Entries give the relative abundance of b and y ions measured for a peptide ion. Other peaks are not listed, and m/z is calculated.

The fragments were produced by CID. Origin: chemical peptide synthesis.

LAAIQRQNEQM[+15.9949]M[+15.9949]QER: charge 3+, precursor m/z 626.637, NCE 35
185.128=4.1 (b2)
256.166=7.7 (b3)
290.131=0.1 (y4^2)
304.162=1.5 (y2)
327.208=0.2 (b6^2)
369.250=5.8 (b4)
391.238=1.2 (b7^2)
427.678=3.0 (y6^2)
432.220=1.8 (y3)
448.259=2.8 (b8^2)
497.308=2.8 (b5)
512.780=5.7 (b9^2)
549.221=3.4 (y8^2)
576.810=6.6 (b10^2)
579.255=5.7 (y4)
613.250=4.5 (y9^2)
650.327=2.3 (b11^2)
653.409=1.9 (b6)
691.301=14.7 (y10^2)
723.845=3.3 (b12^2)
726.291=4.6 (y5)
755.330=55.8 (y11^2)
781.468=2.0 (b7)
787.874=1.7 (b13^2)
811.872=27.6 (y12^2)
847.391=100.0 (y13^2)
852.396=4.6 (b14^2)
854.349=6.9 (y6)
882.909=16.0 (y14^2)
895.511=1.7 (b8)
983.392=2.2 (y7)
1024.553=1.7 (b9)
1097.435=1.1 (y8)
1152.612=0.2 (b10)
1225.494=0.2 (y9)
1299.647=0.1 (b11)

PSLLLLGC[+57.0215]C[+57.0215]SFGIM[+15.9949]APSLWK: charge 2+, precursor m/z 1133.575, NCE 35
333.192=4.2 (y2)
411.260=8.7 (b4)
446.276=2.3 (y3)
524.344=18.4 (b5)
533.308=3.6 (y4)
583.307=1.9 (y10^2)
626.823=0.7 (y11^2)
630.361=45.7 (y5)
637.428=22.9 (b6)
694.450=4.9 (b7)
701.398=27.2 (y6)
786.854=1.7 (y13^2)
815.365=2.5 (y14^2)
848.433=39.8 (y7)
854.480=8.6 (b8)
871.907=4.1 (y15^2)
928.449=6.2 (y16^2)
961.518=11.9 (y8)
984.991=6.9 (y17^2)
1014.511=10.5 (b9)
1018.539=45.5 (y9)
1041.533=5.5 (y18^2)
1101.543=70.8 (b10)
1165.607=20.7 (y10)
1248.612=13.0 (b11)
1252.639=22.4 (y11)
1305.633=9.2 (b12)
1412.670=27.5 (y12)
1418.717=28.9 (b13)
1565.752=32.6 (b14)
1572.701=31.5 (y13)
1629.722=100.0 (y14)
1636.790=31.1 (b15)
1733.842=3.2 (b16)
1742.806=35.5 (y15)
1820.874=3.2 (b17)
1855.890=12.0 (y16)
1933.958=7.4 (b18)
1968.974=1.8 (y17)

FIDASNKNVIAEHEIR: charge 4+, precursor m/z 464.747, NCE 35
175.119=0.1 (y1)
185.440=0.1 (y4^3)
209.126=0.1 (y3^2)
228.454=0.1 (y5^3)
252.133=0.1 (y6^3)
261.160=4.5 (b2)
277.656=0.8 (y4^2)
288.203=0.9 (y2)
289.828=0.3 (y7^3)
322.850=0.1 (y8^3)
342.177=0.2 (y5^2)
360.865=0.3 (y9^3)
376.187=0.8 (b3)
377.696=0.9 (y6^2)
388.701=0.3 (b7^2)
403.563=0.3 (y10^3)
417.246=0.5 (y3)
434.238=4.5 (y7^2)
441.577=0.1 (y11^3)
445.722=0.4 (b8^2)
447.224=0.4 (b4)
470.588=0.6 (y12^3)
483.772=1.0 (y8^2)
494.267=5.4 (y13^3)
495.256=1.1 (b9^2)
523.595=0.3 (b14^3)
532.609=100.0 (y14^3)
540.793=2.3 (y9^2)
551.798=0.4 (b10^2)
554.305=0.5 (y4)
570.304=10.0 (y15^3)
587.317=0.1 (b11^2)
604.841=0.2 (y10^2)
648.299=0.2 (b6)
661.862=0.2 (y11^2)
683.347=0.3 (y5)
705.378=0.5 (y12^2)
740.897=0.1 (y13^2)
754.384=0.8 (y6)
776.394=0.3 (b7)
841.431=0.1 (b15^2)
867.468=0.1 (y7)
890.437=0.3 (b8)
989.505=0.1 (b9)

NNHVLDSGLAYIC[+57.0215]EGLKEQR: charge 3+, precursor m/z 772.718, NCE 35
229.093=0.9 (b2)
233.114=0.2 (b4^2)
303.178=8.0 (y2)
337.203=0.2 (y5^2)
347.169=0.2 (b6^2)
366.152=10.4 (b3)
430.235=1.1 (y7^2)
432.220=3.0 (y3)
465.220=12.0 (b4)
510.251=3.3 (y8^2)
511.257=2.5 (b10^2)
560.315=5.0 (y4)
566.793=3.0 (y9^2)
578.305=3.9 (b5)
592.788=1.6 (b11^2)
648.324=7.1 (y10^2)
649.330=1.2 (b12^2)
673.399=2.3 (y5)
683.843=3.1 (y11^2)
693.331=7.2 (b6)
729.346=1.4 (b13^2)
730.421=6.9 (y6)
740.385=5.2 (y12^2)
780.363=1.6 (b7)
793.867=0.2 (b14^2)
812.412=28.8 (y14^2)
822.378=0.8 (b15^2)
837.385=1.0 (b8)
859.463=4.7 (y7)
869.925=25.1 (y15^2)
926.467=100.0 (y16^2)
942.967=1.5 (b17^2)
950.469=3.4 (b9)
1007.489=8.4 (b18^2)
1019.494=12.1 (y8)
1021.506=8.5 (b10)
1044.531=20.7 (y18^2)
1071.518=1.6 (b19^2)
1101.552=0.5 (y19^2)
1132.578=4.4 (y9)
1184.569=3.6 (b11)
1295.641=3.5 (y10)
1297.654=2.7 (b12)
1366.678=1.0 (y11)
1457.684=0.4 (b13)
1479.762=0.1 (y12)
1586.727=0.5 (b14)
1623.816=0.3 (y14)
1643.748=0.3 (b15)
1756.832=0.4 (b16)

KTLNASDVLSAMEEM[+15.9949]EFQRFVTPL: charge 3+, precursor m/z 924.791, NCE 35
308.177=0.1 (b6^2)
330.202=7.3 (y3)
343.234=0.3 (b3)
415.224=0.3 (b8^2)
429.271=0.5 (y4)
457.277=0.2 (b4)
471.766=0.4 (b9^2)
504.287=0.3 (y8^2)
515.282=0.1 (b10^2)
528.314=0.2 (b5)
576.339=0.5 (y5)
615.346=0.1 (b6)
616.321=0.3 (b12^2)
642.326=0.2 (y10^2)
730.373=0.9 (b7)
732.440=2.5 (y6)
745.364=1.8 (b14^2)
771.369=0.5 (y12^2)
818.881=0.6 (b15^2)
829.441=0.6 (b8)
836.889=1.7 (y13^2)
872.408=0.4 (y14^2)
883.403=1.0 (b16^2)
915.924=6.0 (y15^2)
942.525=0.5 (b9)
972.466=0.7 (y16^2)
1007.567=0.5 (y8)
1020.966=0.9 (b18^2)
1022.000=1.3 (y17^2)
1029.557=0.3 (b10)
1079.513=0.4 (y18^2)
1099.017=4.0 (b19^2)
1100.595=0.5 (b11)
1136.610=0.2 (y9)
1158.548=0.3 (y20^2)
1172.551=6.9 (b20^2)
1215.569=0.5 (y21^2)
1222.085=84.2 (b21^2)
1231.635=0.2 (b12)
1272.111=0.4 (y22^2)
1272.609=100.0 (b22^2)
1283.645=0.2 (y10)
1322.635=0.1 (y23^2)
1360.678=0.3 (b13)
1412.688=0.1 (y11)
1489.720=0.2 (b14)
1636.756=0.1 (b15)

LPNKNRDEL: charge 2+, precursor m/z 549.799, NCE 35
211.144=1.7 (b2)
227.145=0.1 (b4^2)
261.145=0.7 (y2)
284.166=0.1 (b5^2)
325.187=1.0 (b3)
362.217=0.6 (b6^2)
376.171=0.2 (y3)
387.709=2.3 (y6^2)
419.730=15.4 (b7^2)
444.730=14.3 (y7^2)
453.282=3.1 (b4)
484.251=29.8 (b8^2)
493.257=100.0 (y8^2)
532.273=7.0 (y4)
567.325=0.4 (b5)
646.315=12.3 (y5)
723.426=0.7 (b6)
774.410=7.8 (y6)
838.453=4.0 (b7)
888.453=10.8 (y7)
967.496=0.5 (b8)
985.506=2.3 (y8)

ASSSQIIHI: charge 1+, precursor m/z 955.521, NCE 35
269.161=2.1 (y2)
333.140=0.2 (b4)
382.245=12.1 (y3)
461.199=2.9 (b5)
495.329=5.5 (y4)
574.283=17.0 (b6)
623.388=2.2 (y5)
687.367=18.1 (b7)
710.420=3.5 (y6)
797.452=7.3 (y7)
824.426=100.0 (b8)
884.484=0.7 (y8)

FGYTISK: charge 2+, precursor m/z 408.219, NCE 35
147.113=3.3 (y1)
205.097=36.1 (b2)
234.145=9.8 (y2)
306.174=3.9 (y5^2)
334.684=0.2 (y6^2)
347.229=8.9 (y3)
368.160=8.8 (b3)
448.277=31.0 (y4)
469.208=3.5 (b4)
582.292=2.2 (b5)
611.340=100.0 (y5)
668.361=81.3 (y6)
669.324=18.8 (b6)

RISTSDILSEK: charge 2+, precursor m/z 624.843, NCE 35
270.192=2.4 (b2)
273.156=0.4 (b5^2)
276.155=8.0 (y2)
295.181=0.5 (y5^2)
352.695=0.4 (y6^2)
357.224=2.0 (b3)
363.187=35.0 (y3)
387.211=1.6 (b7^2)
396.211=1.0 (y7^2)
458.272=6.9 (b4)
476.271=16.3 (y4)
487.269=8.9 (b9^2)
490.251=0.5 (y9^2)
545.304=3.9 (b5)
589.356=78.2 (y5)
660.331=100.0 (b6)
704.383=3.5 (y6)
773.415=37.1 (b7)
791.415=4.3 (y7)
886.499=72.7 (b8)
892.462=4.1 (y8)
973.531=33.9 (b9)
979.494=3.6 (y9)
1092.578=6.9 (y10)
1102.574=57.3 (b10)